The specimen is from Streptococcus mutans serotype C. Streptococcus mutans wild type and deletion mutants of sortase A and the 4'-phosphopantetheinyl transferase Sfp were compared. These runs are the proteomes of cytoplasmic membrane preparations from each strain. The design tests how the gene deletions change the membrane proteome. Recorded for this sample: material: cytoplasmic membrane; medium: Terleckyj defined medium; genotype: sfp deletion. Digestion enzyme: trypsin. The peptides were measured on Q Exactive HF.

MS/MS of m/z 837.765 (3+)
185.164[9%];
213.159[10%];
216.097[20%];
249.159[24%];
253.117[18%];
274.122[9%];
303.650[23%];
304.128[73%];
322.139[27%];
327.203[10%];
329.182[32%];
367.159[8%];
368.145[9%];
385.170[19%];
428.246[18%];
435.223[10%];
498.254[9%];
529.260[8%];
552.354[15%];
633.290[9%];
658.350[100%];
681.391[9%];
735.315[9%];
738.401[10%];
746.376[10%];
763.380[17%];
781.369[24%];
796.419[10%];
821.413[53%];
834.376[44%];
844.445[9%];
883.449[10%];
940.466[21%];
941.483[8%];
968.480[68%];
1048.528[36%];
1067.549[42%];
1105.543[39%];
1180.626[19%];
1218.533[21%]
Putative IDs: {"AAMAGFADVPGTEIIVFYPNGGVSK": "fairly high, 90%"}
Elemental formula: C115H175N27O34S
Calculated monoisotopic mass: 2510.2515 Da
Neutral mass: 2510.273 Da
Matched peaks:
ion	m/z
b3	274.122
int. PGTE	385.170
int. PGTEI	498.254
y7	658.350
b8	735.315
y8	821.413
b9	834.376
y9	968.480
y10	1067.549
y11	1180.626
b13	1218.533